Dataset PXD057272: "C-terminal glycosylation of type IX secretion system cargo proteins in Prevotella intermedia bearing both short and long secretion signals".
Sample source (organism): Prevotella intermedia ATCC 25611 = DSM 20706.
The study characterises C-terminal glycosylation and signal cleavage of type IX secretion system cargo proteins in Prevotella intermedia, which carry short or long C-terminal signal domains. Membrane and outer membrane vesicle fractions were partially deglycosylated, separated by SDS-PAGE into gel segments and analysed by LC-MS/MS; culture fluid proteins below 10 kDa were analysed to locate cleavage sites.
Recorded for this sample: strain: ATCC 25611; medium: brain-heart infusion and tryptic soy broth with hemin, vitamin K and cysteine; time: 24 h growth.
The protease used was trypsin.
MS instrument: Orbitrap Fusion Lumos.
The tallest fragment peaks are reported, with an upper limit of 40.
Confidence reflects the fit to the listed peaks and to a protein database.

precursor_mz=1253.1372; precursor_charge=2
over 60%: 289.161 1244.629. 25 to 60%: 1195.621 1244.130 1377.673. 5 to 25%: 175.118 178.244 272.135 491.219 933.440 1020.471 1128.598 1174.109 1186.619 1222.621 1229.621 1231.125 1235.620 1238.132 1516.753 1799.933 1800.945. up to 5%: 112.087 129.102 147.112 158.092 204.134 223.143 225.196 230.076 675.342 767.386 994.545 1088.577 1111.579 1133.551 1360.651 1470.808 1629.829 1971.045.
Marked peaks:
112.087 immonium R-NH3
158.092 y1-NH3+
175.118 y1+
230.076 b2+
272.135 y2-NH3+
289.161 y2+
491.219 y4+
675.342 y6+
767.386 y14++
933.440 y9+
1020.471 y10+
1111.579 b11-NH3+
1128.598 b11+
1133.551 y11+
1186.619 y23-H2O++
1195.621 y23++
1244.130 prec-H2O++
1244.629 prec-NH3++
1360.651 y13-NH3+
1377.673 y13+
1516.753 y14-NH3+
1799.933 y17-NH3+
1800.945 y17-NH3+ M+1
First choice: DNTSTGLGLLRPFLSGSNALSDNR
ID confidence: 0.99
Mods: none | Error: -0.8 ppm | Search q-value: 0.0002 | Observed mass: 2504.260 Da | Residues the ladder does not order: T3-L10, P12-F13, G16-N18, A19-L20, S21-D22